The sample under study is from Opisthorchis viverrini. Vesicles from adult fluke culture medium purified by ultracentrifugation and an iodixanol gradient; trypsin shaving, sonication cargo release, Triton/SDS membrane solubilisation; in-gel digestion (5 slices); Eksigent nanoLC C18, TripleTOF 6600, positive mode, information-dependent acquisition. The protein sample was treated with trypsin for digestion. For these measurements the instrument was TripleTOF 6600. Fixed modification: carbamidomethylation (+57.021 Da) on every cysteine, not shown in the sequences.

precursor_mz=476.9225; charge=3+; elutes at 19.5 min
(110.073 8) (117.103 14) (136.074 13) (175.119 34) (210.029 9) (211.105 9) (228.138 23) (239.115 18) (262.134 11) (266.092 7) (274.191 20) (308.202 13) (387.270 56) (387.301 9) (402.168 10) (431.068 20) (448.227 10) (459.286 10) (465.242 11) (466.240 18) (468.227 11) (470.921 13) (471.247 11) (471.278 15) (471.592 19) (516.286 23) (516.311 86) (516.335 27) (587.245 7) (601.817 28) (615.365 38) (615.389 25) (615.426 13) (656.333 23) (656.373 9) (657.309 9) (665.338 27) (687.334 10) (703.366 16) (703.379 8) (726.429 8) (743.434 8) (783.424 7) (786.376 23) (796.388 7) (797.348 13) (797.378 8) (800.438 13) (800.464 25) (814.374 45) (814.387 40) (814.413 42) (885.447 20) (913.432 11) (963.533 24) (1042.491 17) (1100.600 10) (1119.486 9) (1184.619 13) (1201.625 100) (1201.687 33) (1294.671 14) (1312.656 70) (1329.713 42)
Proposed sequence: VQTHYGQVELVR [almost certain, 99%]
Modifications: none
Elemental formula: C63H101N19O19
Theoretical neutral mass: 1427.7521 Da
Cleavages seen: 11 of 11
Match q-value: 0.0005
Source protein: Calpain catalytic domain-containing protein (T265_11348, A0A074YYZ2)
Protein positions: 322-333
Species: Opisthorchis viverrini
Order taken from the database: none
Peak identities: 110.073 (Imm-H), 136.074 (Imm-Y), 175.119 (y1), 211.105 (b2-NH3), 228.138 (b2), 239.115 (int. TH), 274.191 (y2), 308.202 (y5^2), 387.270 (y3), 448.227 (b4-H2O), 466.240 (b4), 470.921 (prec-H2O^3), 471.247 (prec-NH3^3), 516.311 (y4), 615.389 (y5), 656.333 (y11-H2O^2), 665.338 (y11^2), 726.429 (y6-NH3), 743.434 (y6), 783.424 (y7-NH3), 796.388 (b7-H2O), 797.348 (b7-NH3), 800.464 (y7), 814.387 (b7), 913.432 (b8), 963.533 (y8), 1042.491 (b9), 1100.600 (y9), 1184.619 (y10-NH3), 1201.625 (y10), 1312.656 (y11-NH3), 1329.713 (y11)